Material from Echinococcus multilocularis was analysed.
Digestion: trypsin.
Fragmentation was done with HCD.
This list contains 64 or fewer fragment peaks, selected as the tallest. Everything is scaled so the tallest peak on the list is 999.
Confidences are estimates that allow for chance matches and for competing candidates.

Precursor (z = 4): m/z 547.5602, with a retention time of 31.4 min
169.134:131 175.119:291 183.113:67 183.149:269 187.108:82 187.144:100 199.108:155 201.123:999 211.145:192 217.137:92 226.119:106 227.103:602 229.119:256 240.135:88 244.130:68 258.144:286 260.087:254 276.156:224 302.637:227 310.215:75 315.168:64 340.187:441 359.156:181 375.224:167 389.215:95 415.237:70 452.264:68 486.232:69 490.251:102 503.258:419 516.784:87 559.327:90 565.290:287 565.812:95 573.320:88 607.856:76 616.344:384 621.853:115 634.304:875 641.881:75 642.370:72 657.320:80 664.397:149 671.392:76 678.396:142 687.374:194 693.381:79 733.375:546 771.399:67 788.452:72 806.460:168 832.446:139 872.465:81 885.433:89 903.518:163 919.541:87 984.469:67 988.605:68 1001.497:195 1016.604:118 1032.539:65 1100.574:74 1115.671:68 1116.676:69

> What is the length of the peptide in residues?
Residue count: 20.

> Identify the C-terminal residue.
Lysine, K.

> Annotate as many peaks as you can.
y2 +EK: 276.156
y3 +V: 375.224
y4 +D: 490.251
y6 +SG: 634.304
y7 +V: 733.375
y8 +V: 832.446
b5: 565.290
b6 +K: 693.381
b7 +I: 806.460
b8 +P: 903.518
b8^2+: 452.264
b9^2+ +E: 516.784
b10^2+ +L: 573.320
b11^2+ +P: 621.853
b12^2+ +L: 678.396
y2-18: 258.144
b7-18: 788.452
int VSG-18: 226.119
int VSG: 244.130
int SGD: 260.087
int PLV: 310.215
int IPE: 340.187
int VSGD: 359.156

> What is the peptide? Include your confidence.
GHRVDKIPELPLVVSGDVEK (confident, 99%)
Probably co-isolated: DLADKVENAAINVDR, 3+, precursor 548.29. Ions: y1 175.119, b2 229.119, y3 389.215, y4 503.258, y5 616.344, y8 872.465, b8 885.433, y9 1001.497, y10 1100.574